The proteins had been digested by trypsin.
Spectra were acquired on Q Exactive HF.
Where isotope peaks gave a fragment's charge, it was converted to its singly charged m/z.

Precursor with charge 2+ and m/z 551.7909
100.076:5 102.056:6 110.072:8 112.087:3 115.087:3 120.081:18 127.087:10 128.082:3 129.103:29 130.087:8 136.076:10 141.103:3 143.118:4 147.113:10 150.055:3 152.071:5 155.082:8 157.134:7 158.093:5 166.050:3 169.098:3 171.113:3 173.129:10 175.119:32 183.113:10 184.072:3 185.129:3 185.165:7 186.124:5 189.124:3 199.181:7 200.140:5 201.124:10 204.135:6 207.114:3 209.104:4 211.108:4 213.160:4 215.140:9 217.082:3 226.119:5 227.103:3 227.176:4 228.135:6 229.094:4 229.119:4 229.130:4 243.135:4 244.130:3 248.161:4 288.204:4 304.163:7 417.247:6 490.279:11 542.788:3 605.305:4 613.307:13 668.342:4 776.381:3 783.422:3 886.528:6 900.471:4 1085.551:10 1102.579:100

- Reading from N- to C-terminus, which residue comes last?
  It is arginine (R).

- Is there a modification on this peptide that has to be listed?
  Yes. Reportable: oxidation on W6.

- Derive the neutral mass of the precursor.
  1101.567 Da, the result of (m/z minus 1.00728) times 2.

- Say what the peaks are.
  112.09  immonium R-NH3
158.09  y1-NH3
175.12  y1
229.09  b2
288.20  y2
490.28  y3
542.79  p-H2O++
605.31  y4
613.31  b5
1102.58  p

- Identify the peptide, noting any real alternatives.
  NNLRDW(ox)LR
Confidence: fairly confident, 90%

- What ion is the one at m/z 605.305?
  Peak m/z 605.305 -> y4: the last 4 residues (DWLR), charge 1+.